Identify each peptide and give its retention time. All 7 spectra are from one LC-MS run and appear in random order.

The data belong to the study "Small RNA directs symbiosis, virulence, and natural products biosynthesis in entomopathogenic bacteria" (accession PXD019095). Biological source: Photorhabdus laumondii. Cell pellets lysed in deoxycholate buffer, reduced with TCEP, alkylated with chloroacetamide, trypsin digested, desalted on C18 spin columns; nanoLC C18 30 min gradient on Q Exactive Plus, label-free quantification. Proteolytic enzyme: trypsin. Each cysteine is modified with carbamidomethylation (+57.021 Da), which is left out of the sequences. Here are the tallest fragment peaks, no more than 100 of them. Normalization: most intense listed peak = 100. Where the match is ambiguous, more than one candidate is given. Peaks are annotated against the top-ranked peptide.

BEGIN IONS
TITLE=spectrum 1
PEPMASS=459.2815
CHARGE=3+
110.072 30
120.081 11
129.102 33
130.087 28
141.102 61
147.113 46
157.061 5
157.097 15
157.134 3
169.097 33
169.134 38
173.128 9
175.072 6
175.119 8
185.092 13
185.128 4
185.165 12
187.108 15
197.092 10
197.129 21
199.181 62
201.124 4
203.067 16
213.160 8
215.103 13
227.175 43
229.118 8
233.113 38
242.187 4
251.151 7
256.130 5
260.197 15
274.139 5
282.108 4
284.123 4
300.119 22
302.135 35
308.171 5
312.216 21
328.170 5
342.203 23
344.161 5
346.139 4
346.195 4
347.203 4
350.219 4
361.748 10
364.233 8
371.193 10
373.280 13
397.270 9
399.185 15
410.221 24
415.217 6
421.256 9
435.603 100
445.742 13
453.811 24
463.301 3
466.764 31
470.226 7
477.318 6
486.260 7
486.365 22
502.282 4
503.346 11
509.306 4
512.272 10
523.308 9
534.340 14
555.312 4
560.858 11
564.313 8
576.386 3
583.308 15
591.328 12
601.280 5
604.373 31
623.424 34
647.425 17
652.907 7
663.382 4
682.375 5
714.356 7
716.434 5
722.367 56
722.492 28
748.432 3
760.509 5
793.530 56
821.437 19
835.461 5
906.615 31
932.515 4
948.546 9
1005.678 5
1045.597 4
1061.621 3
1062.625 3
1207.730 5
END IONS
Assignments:
147.113: y1
260.197: y2
373.280: y3
486.365: y4
623.424: y5
312.216: y5 2+
722.492: y6
361.748: y6 2+
793.530: y7
397.270: y7 2+
906.615: y8
453.811: y8 2+
1005.678: y9
503.346: y9 2+
560.858: y10 2+
604.373: y11 2+
652.907: y12 2+
435.603: y12 3+
169.097: b2
256.130: b3
470.226: b5
583.308: b6
445.742: b9 2+
502.282: b10 2+
129.102: y1-H2O
130.087: y1-NH3
242.187: y2-H2O
141.102: a2
555.312: a6
282.108: int. PSD-H2O
284.123: int. SDV-H2O
300.119: int. PSD
302.135: int. SDV
308.171: int. AVH
350.219: int. VHL
364.233: int. HLL
399.185: int. PSDV
415.217: int. SDVL
421.256: int. LAVH
463.301: int. VHLL
477.318: int. HLLL
512.272: int. PSDVL
110.072: Imm-H
Peptide call: APSDVLAVHLLLK
Conf.: secure, 99%
Could also be: n/a
Recorded at 55.3 min

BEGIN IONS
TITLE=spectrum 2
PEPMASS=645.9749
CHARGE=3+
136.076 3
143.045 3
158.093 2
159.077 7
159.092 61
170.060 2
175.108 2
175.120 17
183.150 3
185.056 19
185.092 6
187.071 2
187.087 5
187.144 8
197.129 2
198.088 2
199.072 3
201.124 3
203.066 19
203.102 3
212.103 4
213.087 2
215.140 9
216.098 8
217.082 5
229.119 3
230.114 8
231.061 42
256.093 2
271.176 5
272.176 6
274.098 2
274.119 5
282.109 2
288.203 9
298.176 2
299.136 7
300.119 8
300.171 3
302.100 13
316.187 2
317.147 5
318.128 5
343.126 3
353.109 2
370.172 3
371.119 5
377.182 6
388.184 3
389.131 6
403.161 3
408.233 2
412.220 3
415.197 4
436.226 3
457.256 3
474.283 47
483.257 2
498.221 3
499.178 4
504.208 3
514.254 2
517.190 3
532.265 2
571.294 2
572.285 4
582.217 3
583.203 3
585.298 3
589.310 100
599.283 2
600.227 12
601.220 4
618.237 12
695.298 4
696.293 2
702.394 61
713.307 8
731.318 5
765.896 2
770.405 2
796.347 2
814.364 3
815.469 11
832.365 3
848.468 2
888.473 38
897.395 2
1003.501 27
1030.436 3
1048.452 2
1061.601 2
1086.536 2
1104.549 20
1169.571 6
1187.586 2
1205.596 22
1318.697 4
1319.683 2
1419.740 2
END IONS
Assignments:
175.120: y1
288.203: y2
474.283: y3
589.310: y4
702.394: y5
888.473: y6
1003.501: y7
1104.549: y8
1205.596: y9
1419.740: y11
231.061: b2
302.100: b3
389.131: b4
517.190: b5
618.237: b6
731.318: b7
832.365: b8
1048.452: b10
158.093: y1-NH3
271.176: y2-NH3
457.256: y3-NH3
571.294: y4-H2O
572.285: y4-NH3
436.226: y6-NH3 2+
1086.536: y8-H2O
1187.586: y9-H2O
371.119: b4-H2O
499.178: b5-H2O
600.227: b6-H2O
713.307: b7-H2O
814.364: b8-H2O
1030.436: b10-H2O
203.066: a2
159.077: int. AS
175.108: int. TT-CO
185.092: int. TT-H2O
187.071: int. DA
187.144: int. TL-CO
197.129: int. TL-H2O
198.088: int. SQ-H2O
199.072: int. TD-H2O
201.124: int. ID-CO
203.102: int. TT
212.103: int. QT-H2O
215.140: int. TL
216.098: int. SQ
217.082: int. TD
229.119: int. ID
230.114: int. QT
272.176: int. WI-CO
298.176: int. TLT-H2O
299.136: int. SQT-H2O
300.119: int. TTD-H2O
300.171: int. WI
316.187: int. TLT
317.147: int. SQT
318.128: int. TTD
388.184: int. ASQT
403.161: int. TDW
415.197: int. DWI
504.208: int. TTDW
159.092: Imm-W
601.220: b6-H2O iso1
Peptide call: DDASQTLTTDWIDWLR
Conf.: secure, 99%
Could also be: n/a
Recorded at 77.1 min

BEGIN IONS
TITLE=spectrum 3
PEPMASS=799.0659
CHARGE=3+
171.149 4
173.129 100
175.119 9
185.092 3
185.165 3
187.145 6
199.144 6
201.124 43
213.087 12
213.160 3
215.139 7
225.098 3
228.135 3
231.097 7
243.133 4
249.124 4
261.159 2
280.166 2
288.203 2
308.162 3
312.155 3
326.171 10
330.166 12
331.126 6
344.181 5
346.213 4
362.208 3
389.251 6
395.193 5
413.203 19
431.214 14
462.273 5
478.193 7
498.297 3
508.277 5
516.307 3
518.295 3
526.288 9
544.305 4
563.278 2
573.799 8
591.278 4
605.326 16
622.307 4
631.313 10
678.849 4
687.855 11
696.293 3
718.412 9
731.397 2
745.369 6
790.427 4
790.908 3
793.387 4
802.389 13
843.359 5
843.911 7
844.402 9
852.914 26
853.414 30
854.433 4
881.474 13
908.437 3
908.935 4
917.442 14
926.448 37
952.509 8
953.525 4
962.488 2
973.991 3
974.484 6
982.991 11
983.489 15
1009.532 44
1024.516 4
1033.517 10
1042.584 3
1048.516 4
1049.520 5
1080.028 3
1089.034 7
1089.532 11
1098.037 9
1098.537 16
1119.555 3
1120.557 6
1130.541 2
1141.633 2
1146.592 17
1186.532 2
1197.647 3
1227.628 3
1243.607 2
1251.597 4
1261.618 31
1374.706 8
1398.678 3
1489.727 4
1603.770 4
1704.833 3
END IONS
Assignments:
175.119: y1
288.203: y2
389.251: y3
518.295: y4
605.326: y5
718.412: y6
881.474: y7
952.509: y8
1009.532: y9
1146.592: y10
573.799: y10 2+
1261.618: y11
631.313: y11 2+
1374.706: y12
687.855: y12 2+
1489.727: y13
745.369: y13 2+
1603.770: y14
802.389: y14 2+
1704.833: y15
852.914: y15 2+
926.448: y16 2+
982.991: y17 2+
1033.517: y18 2+
1098.037: y19 2+
201.124: b2
330.166: b3
431.214: b4
1243.607: y11-H2O
622.307: y11-H2O 2+
678.849: y12-H2O 2+
843.911: y15-H2O 2+
844.402: y15-NH3 2+
917.442: y16-H2O 2+
973.991: y17-H2O 2+
974.484: y17-NH3 2+
1024.516: y18-H2O 2+
1089.034: y19-H2O 2+
1089.532: y19-NH3 2+
312.155: b3-H2O
413.203: b4-H2O
526.288: b5-H2O
173.129: a2
793.387: prec-NH3 3+
187.145: int. TL-CO
213.087: int. ET-H2O
215.139: int. TL
231.097: int. ET
243.133: int. IE
249.124: int. FT
261.159: int. LF
326.171: int. IET-H2O
331.126: int. TND
344.181: int. IET
362.208: int. TLF
478.193: int. FTND
853.414: y15 2+ iso1
953.525: y8 iso1
983.489: y17 2+ iso1
1098.537: y19 2+ iso1
Peptide call: SIETLFTNDLDHGAYISETLR
Conf.: secure, 99%
Could also be: n/a
Recorded at 61.3 min

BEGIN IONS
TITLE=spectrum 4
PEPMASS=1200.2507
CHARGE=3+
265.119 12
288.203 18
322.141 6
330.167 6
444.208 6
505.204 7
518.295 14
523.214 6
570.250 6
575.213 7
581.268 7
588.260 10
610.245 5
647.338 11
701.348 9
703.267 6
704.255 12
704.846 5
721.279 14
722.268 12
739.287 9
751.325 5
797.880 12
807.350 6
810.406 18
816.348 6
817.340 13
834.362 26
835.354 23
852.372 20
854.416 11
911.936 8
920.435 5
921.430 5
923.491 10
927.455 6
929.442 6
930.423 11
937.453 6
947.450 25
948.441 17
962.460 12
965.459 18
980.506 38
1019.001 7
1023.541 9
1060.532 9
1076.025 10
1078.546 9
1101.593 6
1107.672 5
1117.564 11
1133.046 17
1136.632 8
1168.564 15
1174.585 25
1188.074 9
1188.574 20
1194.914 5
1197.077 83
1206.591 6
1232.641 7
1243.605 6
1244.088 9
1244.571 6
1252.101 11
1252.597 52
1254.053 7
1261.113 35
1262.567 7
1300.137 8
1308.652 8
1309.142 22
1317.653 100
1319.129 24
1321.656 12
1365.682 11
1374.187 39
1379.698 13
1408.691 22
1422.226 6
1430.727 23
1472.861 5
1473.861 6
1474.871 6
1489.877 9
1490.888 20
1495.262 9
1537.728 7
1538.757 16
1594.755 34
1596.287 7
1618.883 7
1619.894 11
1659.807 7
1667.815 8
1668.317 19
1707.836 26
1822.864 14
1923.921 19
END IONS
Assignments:
288.203: y2
518.295: y4
647.338: y5
810.406: y6
923.491: y7
980.506: y8
1117.564: y9
1174.585: y10
1321.656: y11
1408.691: y12
704.846: y12 2+
1537.728: y13
1594.755: y14
797.880: y14 2+
1707.836: y15
854.416: y15 2+
1822.864: y16
911.936: y16 2+
1923.921: y17
962.460: y17 2+
1019.001: y18 2+
1076.025: y19 2+
1133.046: y20 2+
1168.564: y21 2+
1197.077: y22 2+
1261.113: y23 2+
1317.653: y24 2+
1374.187: y25 2+
1430.727: y26 2+
1495.262: y27 2+
1538.757: y28 2+
1667.815: y31 2+
265.119: b2
322.141: b3
523.214: b5
610.245: b6
739.287: b7
852.372: b8
965.459: b9
1078.546: b10
1206.591: b11
1188.074: y22-H2O 2+
1252.101: y23-H2O 2+
1252.597: y23-NH3 2+
1308.652: y24-H2O 2+
1309.142: y24-NH3 2+
1365.682: y25-NH3 2+
1422.226: y26-NH3 2+
505.204: b5-H2O
721.279: b7-H2O
722.268: b7-NH3
834.362: b8-H2O
835.354: b8-NH3
947.450: b9-H2O
948.441: b9-NH3
1060.532: b10-H2O
937.453: a9
330.167: int. SEL
444.208: int. NSEL
1188.574: y22-H2O 2+ iso1
1668.317: y31 2+ iso1
Peptide call: TYGSNSELILQGANNLTDLGESFGHGLYETELR
Conf.: secure, 99%
Could also be: n/a
Recorded at 74.0 min

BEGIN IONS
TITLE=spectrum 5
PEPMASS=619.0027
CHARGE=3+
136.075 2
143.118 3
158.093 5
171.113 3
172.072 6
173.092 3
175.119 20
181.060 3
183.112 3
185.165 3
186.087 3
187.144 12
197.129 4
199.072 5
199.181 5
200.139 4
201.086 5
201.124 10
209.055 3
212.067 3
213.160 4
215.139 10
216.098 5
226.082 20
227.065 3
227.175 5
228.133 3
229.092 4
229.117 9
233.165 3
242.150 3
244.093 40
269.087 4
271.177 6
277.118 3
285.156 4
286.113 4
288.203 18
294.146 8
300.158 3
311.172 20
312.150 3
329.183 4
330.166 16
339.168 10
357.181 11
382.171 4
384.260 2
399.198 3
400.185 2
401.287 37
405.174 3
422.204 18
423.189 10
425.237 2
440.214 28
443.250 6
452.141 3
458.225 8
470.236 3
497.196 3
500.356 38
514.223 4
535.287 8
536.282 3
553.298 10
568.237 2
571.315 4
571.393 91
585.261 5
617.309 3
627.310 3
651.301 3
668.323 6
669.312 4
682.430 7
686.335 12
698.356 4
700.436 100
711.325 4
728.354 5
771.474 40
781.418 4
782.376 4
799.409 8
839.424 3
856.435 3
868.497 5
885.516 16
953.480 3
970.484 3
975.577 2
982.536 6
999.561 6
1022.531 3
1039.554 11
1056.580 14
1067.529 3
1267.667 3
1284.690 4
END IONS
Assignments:
175.119: y1
288.203: y2
401.287: y3
500.356: y4
571.393: y5
700.436: y6
771.474: y7
885.516: y8
999.561: y9
1056.580: y10
1284.690: y12
244.093: b2
357.181: b3
458.225: b4
686.335: b6
856.435: b8
970.484: b9
158.093: y1-NH3
271.177: y2-NH3
384.260: y3-NH3
682.430: y6-H2O
982.536: y9-NH3
1039.554: y10-NH3
1267.667: y12-NH3
226.082: b2-H2O
227.065: b2-NH3
339.168: b3-H2O
440.214: b4-H2O
553.298: b5-H2O
668.323: b6-H2O
669.312: b6-NH3
216.098: a2
329.183: a3
143.118: int. LG-CO
171.113: int. LG
172.072: int. GN
173.092: int. AE-CO
185.165: int. VI-CO
186.087: int. NA
187.144: int. IT-CO
197.129: int. IT-H2O
199.181: int. IL-CO
200.139: int. NI-CO
201.086: int. AE
201.124: int. LD-CO
213.160: int. VI
215.139: int. IT
227.175: int. IL
228.133: int. NI
229.092: int. NN
229.117: int. LD
285.156: int. LGN
286.113: int. GNN
300.158: int. EAV
312.150: int. TLD-H2O
330.166: int. TLD
399.198: int. LGNN
400.185: int. DLGN
443.250: int. ITLD
Peptide call: ENITLDLGNNAEAVILR
Conf.: secure, 99%
Could also be: n/a
Recorded at 61.6 min

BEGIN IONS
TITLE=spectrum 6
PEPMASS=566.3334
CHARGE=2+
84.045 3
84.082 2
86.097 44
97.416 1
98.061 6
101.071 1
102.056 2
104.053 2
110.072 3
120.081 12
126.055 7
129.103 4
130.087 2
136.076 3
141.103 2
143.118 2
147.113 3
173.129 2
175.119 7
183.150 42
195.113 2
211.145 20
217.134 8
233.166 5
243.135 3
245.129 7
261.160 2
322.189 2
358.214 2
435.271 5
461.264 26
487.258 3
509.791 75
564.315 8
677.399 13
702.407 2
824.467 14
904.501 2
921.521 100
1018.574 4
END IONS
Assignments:
175.119: y1
322.189: y2
435.271: y3
564.315: y4
677.399: y5
824.467: y6
921.521: y7
461.264: y7 2+
1018.574: y8
509.791: y8 2+
211.145: b2
904.501: y7-NH3
183.150: a2
195.113: int. PP
217.134: int. PF-CO
233.166: int. FI-CO
243.135: int. IE
245.129: int. PF
261.160: int. FI
358.214: int. PFI
487.258: int. PFIE
84.045: Imm-E-H2O
86.097: Imm-L/I
102.056: Imm-E
120.081: Imm-F
Peptide call: LPPFIELFR
Conf.: secure, 99%
Could also be: n/a
Recorded at 74.0 min

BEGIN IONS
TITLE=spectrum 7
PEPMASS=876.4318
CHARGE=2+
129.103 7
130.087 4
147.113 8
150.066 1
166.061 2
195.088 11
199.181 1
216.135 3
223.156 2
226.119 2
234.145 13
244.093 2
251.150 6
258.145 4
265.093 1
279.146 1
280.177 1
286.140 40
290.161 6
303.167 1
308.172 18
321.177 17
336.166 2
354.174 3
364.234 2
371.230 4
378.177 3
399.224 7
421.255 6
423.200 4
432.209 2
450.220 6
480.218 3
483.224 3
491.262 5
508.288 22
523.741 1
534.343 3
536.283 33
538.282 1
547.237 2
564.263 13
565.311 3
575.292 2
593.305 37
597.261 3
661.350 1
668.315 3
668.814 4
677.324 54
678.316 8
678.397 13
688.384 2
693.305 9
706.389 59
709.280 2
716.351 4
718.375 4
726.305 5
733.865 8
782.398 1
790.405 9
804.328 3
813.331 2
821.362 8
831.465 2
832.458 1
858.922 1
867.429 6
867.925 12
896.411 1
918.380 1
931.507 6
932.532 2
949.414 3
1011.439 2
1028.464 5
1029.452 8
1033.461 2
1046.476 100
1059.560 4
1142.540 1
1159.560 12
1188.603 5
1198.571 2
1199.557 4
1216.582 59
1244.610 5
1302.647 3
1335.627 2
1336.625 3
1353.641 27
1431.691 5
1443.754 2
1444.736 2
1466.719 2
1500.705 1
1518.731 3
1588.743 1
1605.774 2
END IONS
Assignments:
147.113: y1
234.145: y2
321.177: y3
450.220: y4
564.263: y5
693.305: y6
821.362: y7
949.414: y8
1046.476: y9
523.741: y9 2+
1159.560: y10
1216.582: y11
1353.641: y12
677.324: y12 2+
1466.719: y13
733.865: y13 2+
790.405: y14 2+
286.140: b3
399.224: b4
536.283: b5
593.305: b6
706.389: b7
931.507: b9
1059.560: b10
1188.603: b11
1302.647: b12
1431.691: b13
716.351: b13 2+
1518.731: b14
129.103: y1-H2O
130.087: y1-NH3
216.135: y2-H2O
303.167: y3-H2O
432.209: y4-H2O
547.237: y5-NH3
1028.464: y9-H2O
1029.452: y9-NH3
1142.540: y10-NH3
1198.571: y11-H2O
1199.557: y11-NH3
1335.627: y12-H2O
1336.625: y12-NH3
668.315: y12-H2O 2+
668.814: y12-NH3 2+
575.292: b6-H2O
688.384: b7-H2O
1500.705: b14-H2O
258.145: a3
371.230: a4
508.288: a5
565.311: a6
678.397: a7
867.429: prec-H2O 2+
867.925: prec-NH3 2+
195.088: int. HG
223.156: int. IH-CO
226.119: int. PQ
244.093: int. EN
251.150: int. IH
308.172: int. IHG
354.174: int. PQQ
364.234: int. IIH
421.255: int. IIHG
483.224: int. PQQE
597.261: int. PQQEN
726.305: int. PQQENE
Peptide call: GDIIHGLPQQENESSK
Conf.: secure, 99%
Could also be: n/a
Recorded at 24.3 min